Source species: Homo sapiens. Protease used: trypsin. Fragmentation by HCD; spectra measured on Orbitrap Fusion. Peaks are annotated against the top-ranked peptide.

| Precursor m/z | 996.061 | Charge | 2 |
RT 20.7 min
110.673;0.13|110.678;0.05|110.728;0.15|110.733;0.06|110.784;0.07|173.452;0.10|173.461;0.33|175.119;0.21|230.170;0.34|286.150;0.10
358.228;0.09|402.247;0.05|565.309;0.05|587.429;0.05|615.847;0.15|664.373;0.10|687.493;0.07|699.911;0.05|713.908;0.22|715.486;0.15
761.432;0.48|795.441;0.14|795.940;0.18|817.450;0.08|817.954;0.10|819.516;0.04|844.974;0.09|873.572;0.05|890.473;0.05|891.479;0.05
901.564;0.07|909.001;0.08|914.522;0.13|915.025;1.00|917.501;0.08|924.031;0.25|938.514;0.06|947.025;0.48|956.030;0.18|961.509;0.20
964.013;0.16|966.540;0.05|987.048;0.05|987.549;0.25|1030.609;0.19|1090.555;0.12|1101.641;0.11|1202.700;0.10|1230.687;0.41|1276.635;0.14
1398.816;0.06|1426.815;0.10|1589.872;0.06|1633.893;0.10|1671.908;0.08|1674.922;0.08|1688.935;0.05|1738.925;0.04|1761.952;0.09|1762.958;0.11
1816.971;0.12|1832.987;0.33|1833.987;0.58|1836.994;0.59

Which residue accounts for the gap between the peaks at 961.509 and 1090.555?
The peaks are 129.046 apart, matching glutamate (E) with residue mass 129.043.

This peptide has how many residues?
A total of 12 residues.

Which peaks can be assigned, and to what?
175.119: y1 | 402.247: y3 | 565.309: y4 | 664.373: y5 | 761.432: y6 | 890.473: y7 | 961.509: y8 | 1090.555: y9 | 1276.635: y10 | 1633.893: y11 | 817.450: y11++ | 358.228: b1 | 715.486: b2 | 901.564: b3 | 1030.609: b4 | 1101.641: b5 | 1230.687: b6 | 615.847: b6++ | 1426.815: b8 | 713.908: b8++ | 1589.872: b9 | 795.441: b9++ | 1688.935: b10 | 844.974: b10++ | 909.001: b11++ | 286.150: y2-NH3 | 1671.908: b10-NH3 | 687.493: a2 | 873.572: a3 | 1202.700: a6 | 1398.816: a8 | 987.048: p-H2O++ | 987.549: p-NH3++ | 230.170: tag ion | 795.940: b9++ 13C | 817.954: y11++ 13C | 891.479: y7 13C

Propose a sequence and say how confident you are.
1. (+229.16)-QK(+229.16)WEAEPVYVQR | 0.99

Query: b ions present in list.
b1, b2, b3, b4, b5, b6, b8, b9, b10 and b11.

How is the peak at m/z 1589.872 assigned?
Ion: b9. m/z: 1589.872. Corresponds to the first 9 residues (QKWEAEPVY), charge 1+.

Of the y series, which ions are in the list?
y1, y3, y4, y5, y6, y7, y8, y9, y10 and y11.